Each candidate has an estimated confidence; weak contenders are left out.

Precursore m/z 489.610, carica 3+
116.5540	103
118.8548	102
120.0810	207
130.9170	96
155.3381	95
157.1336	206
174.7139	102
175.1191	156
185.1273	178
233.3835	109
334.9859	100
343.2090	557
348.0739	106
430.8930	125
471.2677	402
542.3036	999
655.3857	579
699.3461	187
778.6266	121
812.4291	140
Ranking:
1. LAAAWDALIAQPAR | confident
Modified residues: none
Formula: C67H107N19O18
Share of listed intensity explained: 73%
Backbone bonds with an ion: 7 of 13
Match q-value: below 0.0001
Order not fixed by the main ion series: L1-A2, A3-A7, P12-A13
Matched peaks: 157.1336: a2, 175.1191: y1, 185.1273: b2, 343.2090: y3, 471.2677: y4, 542.3036: y5, 655.3857: y6, 699.3461: b7, 812.4291: b8

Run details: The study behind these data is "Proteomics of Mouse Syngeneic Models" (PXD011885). Sample: Mus musculus. The sample: strain: EMT6; tumor type: breast cancer; extract: membrane-enriched fraction. Digestion of the proteins employed trypsin. Data were collected with HCD fragmentation on Q Exactive.